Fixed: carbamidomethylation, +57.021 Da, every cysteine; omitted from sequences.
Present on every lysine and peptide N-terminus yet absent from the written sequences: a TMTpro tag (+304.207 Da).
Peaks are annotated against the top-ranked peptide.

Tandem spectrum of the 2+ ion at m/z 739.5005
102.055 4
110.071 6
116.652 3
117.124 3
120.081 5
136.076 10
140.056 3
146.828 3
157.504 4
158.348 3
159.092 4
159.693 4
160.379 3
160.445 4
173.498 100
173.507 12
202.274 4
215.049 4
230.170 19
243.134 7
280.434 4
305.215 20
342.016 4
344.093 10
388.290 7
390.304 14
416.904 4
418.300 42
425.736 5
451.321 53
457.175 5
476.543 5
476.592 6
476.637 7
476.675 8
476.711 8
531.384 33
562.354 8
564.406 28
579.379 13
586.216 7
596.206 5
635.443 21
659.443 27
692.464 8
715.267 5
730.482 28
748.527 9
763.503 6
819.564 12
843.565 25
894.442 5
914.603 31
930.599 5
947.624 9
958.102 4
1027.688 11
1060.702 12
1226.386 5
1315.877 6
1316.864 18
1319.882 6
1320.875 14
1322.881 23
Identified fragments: cleaved tag at 305.215; a1 at 390.304; b1 at 418.300; y1 at 451.321; b2 at 531.384; y2 at 564.406; y3 at 635.443; b3 at 659.443; b4 at 730.482; y4 at 748.527; y5 at 819.564; b5 at 843.565; b6 at 914.603; y6-17 at 930.599; y6 at 947.624; b7 at 1027.688; y7 at 1060.702
Rank 1: LIQALALK
Conf.: 0.99
Mods: only the fixed ones
Molecular formula: C57[13C]14H126N12[15N]4O16
Calculated mass: 1476.9889 Da
Precursor mass error: -1.6 ppm
Share of listed intensity explained: 48%
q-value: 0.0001
Source protein: Leucine-rich PPR motif-containing protein, mitochondrial (Lrpprc, Q6PB66)
Neutral mass: 1476.986 Da

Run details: Taxon: Mus musculus. Protein cleavage by trypsin. Instrument: Orbitrap Fusion; fragmentation: HCD.